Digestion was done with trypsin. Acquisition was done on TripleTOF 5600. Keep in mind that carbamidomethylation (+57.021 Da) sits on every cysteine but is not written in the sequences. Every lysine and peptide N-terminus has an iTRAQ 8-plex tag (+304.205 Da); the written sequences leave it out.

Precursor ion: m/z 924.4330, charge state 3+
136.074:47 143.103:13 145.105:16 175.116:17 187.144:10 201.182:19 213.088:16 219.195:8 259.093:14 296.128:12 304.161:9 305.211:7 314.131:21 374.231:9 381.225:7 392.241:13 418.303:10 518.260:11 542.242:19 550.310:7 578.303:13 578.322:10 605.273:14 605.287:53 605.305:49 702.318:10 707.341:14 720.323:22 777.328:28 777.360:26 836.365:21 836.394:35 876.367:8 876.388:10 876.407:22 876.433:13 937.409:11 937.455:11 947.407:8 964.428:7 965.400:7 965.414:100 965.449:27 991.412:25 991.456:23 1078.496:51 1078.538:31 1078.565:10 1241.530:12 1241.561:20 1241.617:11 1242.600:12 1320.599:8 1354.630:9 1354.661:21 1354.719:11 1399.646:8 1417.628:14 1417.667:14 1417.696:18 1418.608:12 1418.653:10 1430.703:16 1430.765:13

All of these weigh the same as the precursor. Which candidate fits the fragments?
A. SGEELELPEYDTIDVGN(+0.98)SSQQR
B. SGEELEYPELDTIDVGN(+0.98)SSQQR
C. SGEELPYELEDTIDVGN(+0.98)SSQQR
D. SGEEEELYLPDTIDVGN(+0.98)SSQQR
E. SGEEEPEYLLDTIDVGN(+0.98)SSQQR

(D)

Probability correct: 95%
Fragment matches:
immonium Y 136.07
y1 175.12
whole tag 305.21
int PDT 314.13
b1 392.24
y4 518.26
int PDTID 542.24
a3 550.31
b3 578.30
y5 605.31
y6-H2O 702.32
b4 707.34
y6 720.32
y7 777.36
b5 836.39
y8 876.41
b6-H2O 947.41
b6 965.45
y9 991.46
b7 1078.54
b8 1241.56
y12 1320.60
b9 1354.66
y13-H2O 1399.65
y13 1417.67